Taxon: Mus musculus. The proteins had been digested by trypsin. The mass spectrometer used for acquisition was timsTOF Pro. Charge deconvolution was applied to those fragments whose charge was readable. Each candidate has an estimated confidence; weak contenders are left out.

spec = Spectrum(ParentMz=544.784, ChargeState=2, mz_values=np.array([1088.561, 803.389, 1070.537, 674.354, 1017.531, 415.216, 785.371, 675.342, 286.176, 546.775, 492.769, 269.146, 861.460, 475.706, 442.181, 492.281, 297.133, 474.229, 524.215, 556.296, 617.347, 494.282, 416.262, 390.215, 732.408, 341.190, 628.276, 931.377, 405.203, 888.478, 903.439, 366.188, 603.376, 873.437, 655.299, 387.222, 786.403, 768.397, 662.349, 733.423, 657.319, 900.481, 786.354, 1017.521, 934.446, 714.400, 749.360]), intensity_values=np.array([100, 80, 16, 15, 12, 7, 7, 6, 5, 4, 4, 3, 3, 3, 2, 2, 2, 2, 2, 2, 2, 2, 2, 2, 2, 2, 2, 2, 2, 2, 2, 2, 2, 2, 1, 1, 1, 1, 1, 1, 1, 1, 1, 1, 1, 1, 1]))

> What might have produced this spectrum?
1) AK[hydroxyisobutyryl]EEELQR [90%]

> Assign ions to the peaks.
416.262 = y3+, 674.354 = y5+, 803.389 = y6+, 1017.521 = y7+, 286.176 = b2+, 415.216 = b3+, 657.319 = y5-NH3+, 655.299 = b5-H2O+, 387.222 = a3+, 1088.561 = prec+

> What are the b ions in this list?
b2 and b3.